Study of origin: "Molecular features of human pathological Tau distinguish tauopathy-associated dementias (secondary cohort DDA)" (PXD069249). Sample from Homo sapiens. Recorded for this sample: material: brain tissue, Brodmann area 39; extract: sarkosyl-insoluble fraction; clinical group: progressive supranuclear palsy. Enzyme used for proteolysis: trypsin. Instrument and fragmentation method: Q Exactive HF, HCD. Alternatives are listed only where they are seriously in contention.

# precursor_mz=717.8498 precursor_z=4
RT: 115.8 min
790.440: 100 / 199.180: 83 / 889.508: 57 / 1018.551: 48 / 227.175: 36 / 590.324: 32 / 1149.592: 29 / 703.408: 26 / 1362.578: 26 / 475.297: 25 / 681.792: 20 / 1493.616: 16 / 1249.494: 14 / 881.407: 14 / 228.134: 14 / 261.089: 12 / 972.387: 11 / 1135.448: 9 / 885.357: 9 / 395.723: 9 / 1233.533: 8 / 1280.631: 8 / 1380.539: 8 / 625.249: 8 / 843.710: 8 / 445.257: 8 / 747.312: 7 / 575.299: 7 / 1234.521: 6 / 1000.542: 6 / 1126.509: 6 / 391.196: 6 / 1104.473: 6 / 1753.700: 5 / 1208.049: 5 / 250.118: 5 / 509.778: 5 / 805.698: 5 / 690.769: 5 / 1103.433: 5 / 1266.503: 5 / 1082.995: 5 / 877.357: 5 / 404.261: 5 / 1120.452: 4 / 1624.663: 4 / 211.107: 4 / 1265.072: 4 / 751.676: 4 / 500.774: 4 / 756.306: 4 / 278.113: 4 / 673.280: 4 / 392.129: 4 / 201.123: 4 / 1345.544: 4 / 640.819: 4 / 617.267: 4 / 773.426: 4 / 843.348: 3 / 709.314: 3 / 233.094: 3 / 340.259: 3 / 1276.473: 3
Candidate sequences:
  LILNYSPRDEEEEMMEVSLDATKR (almost certain, 99%)
Mods: none; Molecular formula: C121H198N32O44S2; Bonds covered: 14 of 23; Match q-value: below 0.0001; Taxon: Homo sapiens; Order not fixed by the main ion series: P7-E13, T22-R24
Marked peaks:
404.261	y3
475.297	y4
590.324	y5
703.408	y6
790.440	y7
395.723	y7++
889.508	y8
445.257	y8++
1018.551	y9
509.778	y9++
1149.592	y10
575.299	y10++
1280.631	y11
640.819	y11++
1082.995	y18++
1126.509	y19++
1208.049	y20++
805.698	y20+++
1265.072	y21++
843.710	y21+++
881.407	y22+++
227.175	b2
340.259	b3
1000.542	y9-H2O
500.774	y9-H2O++
199.180	a2
201.123	internal SL
228.134	internal LN
233.094	internal EM-CO
250.118	internal NY-CO
261.089	internal EM
278.113	internal NY
391.196	internal LNY
392.129	internal EMM